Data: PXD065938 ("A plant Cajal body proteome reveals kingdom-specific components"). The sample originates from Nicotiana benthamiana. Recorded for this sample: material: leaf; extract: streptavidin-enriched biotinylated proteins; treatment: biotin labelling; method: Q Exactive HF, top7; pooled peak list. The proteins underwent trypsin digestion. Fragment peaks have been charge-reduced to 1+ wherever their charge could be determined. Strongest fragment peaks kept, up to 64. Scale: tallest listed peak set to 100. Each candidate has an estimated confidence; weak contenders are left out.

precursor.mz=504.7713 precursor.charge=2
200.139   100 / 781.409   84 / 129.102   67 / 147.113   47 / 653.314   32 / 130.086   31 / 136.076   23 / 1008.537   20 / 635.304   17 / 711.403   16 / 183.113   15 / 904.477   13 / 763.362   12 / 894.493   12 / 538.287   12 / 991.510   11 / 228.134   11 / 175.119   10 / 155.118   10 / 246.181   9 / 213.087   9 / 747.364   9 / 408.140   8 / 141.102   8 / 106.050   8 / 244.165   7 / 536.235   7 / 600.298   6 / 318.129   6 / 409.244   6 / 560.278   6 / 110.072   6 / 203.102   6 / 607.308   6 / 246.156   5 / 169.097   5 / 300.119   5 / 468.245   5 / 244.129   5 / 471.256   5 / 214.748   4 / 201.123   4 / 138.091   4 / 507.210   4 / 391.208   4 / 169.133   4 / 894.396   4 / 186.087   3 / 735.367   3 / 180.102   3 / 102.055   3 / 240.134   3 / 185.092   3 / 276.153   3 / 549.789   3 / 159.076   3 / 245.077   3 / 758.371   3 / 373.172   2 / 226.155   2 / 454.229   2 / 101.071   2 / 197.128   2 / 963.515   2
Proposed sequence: NIKDEYVK [secure, 99%]
Modified residues: none
Chemical formula: C45H73N11O15
Mass error: -0.7 ppm
Observed mass: 1007.528 Da
Stretches of unproven order: none
Ions assigned: imm E = 102.06, y1-H2O = 129.10, y1-NH3 = 130.09, imm Y = 136.08, y1 = 147.11, a2 = 200.14, b2 = 228.13, int. KD = 244.13, int. DE = 245.08, y2 = 246.18, int. KDE = 373.17, y6++ = 391.21, int. DEY = 408.14, y3 = 409.24, b4-NH3 = 454.23, b4 = 471.26, int. DEYV = 507.21, int. KDEY = 536.24, y4 = 538.29, b5 = 600.30, y5-H2O = 635.30, y5 = 653.31, a6 = 735.37, b6 = 763.36, y6 = 781.41, y7 = 894.49, parent = 1008.54